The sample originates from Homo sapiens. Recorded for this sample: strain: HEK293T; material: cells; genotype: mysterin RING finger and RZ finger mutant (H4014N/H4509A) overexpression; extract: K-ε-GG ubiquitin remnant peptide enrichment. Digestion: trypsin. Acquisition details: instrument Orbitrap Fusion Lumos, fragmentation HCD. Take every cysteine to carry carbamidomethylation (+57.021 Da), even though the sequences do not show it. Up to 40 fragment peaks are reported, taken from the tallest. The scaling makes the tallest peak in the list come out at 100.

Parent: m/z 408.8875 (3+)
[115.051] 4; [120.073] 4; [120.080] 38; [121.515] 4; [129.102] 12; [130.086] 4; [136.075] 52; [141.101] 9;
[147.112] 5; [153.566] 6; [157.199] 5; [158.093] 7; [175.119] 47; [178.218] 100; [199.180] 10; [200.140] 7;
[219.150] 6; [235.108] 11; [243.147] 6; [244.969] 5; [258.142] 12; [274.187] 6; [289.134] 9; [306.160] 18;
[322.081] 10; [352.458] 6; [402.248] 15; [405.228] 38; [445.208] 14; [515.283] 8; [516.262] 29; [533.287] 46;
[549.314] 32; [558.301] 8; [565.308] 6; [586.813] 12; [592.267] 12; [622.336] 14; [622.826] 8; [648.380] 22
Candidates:
1) GGYGK[GG]VFQVR (very strong)
Modifications: a diglycine remnant of ubiquitin on K5
Molecular formula: C55H85N17O15
Theoretical neutral mass: 1223.6411 Da
Matched intensity: 33%
Bonds covered: 6 of 9
Order not shown by the fragments: Y3-K5
Assignments: b2 115.051, F immonium 120.080, Y immonium 136.075, y1-NH3 158.093, y1 175.119, y2 274.187, y3 402.248, y4 549.314, y5 648.380